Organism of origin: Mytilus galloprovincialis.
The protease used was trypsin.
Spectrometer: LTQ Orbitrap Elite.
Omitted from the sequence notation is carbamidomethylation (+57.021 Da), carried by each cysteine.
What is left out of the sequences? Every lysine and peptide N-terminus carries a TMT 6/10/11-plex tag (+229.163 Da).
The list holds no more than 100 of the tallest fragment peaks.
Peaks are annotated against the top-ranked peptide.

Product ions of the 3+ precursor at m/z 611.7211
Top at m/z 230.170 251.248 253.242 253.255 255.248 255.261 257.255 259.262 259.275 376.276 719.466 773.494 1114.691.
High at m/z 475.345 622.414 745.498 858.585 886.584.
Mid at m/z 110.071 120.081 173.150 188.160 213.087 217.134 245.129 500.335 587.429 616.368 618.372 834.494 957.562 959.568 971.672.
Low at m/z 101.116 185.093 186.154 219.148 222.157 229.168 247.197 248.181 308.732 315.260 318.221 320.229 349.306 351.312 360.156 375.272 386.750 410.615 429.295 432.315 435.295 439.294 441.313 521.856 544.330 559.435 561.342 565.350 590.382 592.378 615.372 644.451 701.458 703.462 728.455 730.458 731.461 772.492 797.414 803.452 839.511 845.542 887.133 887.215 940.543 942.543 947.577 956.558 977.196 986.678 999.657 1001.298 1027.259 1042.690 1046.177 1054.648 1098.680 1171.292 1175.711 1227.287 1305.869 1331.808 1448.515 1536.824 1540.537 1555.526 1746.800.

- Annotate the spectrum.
  y1 +K (376.276), y2 +V (475.345), y3 +F (622.414), y4 +P (719.466), y5 +D (834.494), y6 +I (947.577), b1 +K (587.429), b2 +G (644.451), b3 +E (773.494), b4 +I (886.584), b5 +I (999.657), b5^2+ (500.335), b6 +D (1114.691), y4-18 (701.458), a1 (559.435), a3 (745.498), a4 (858.585), a5 (971.672), int(DPF) (360.156), imm F (120.081), cleaved tag (230.170)

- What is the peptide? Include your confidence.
  KGEIIDPFVK [confident]

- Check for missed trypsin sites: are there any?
  1; cleavage was missed after K1.